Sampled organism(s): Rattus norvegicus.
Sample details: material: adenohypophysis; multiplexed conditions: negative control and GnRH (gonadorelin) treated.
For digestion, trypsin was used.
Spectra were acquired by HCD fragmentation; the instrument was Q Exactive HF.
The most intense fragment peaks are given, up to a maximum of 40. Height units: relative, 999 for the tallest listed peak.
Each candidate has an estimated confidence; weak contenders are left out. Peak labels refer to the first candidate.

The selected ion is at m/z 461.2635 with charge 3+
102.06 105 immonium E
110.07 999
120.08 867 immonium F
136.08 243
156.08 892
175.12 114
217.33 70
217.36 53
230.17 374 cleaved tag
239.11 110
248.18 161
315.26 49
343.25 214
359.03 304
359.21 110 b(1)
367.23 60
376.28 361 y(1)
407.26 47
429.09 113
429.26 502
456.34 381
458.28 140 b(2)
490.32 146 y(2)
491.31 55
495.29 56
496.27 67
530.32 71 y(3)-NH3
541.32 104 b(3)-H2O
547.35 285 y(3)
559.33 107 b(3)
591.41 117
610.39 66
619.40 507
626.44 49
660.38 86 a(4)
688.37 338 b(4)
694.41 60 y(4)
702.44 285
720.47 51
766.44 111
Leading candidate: [+229.1629]-EVTEFGNK[+229.1629] 99%
Mods: a TMT 6/10/11-plex tag on the N-terminus and a TMT 6/10/11-plex tag on K8
Formula: C56[13C]8H102N12[15N]2O19
Theoretical neutral mass: 1380.7655 Da
Error: +2.3 ppm
Backbone bonds with an ion: 7 of 7
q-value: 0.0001
Measured neutral mass: 1380.769 Da
Order not fixed by the main ion series: none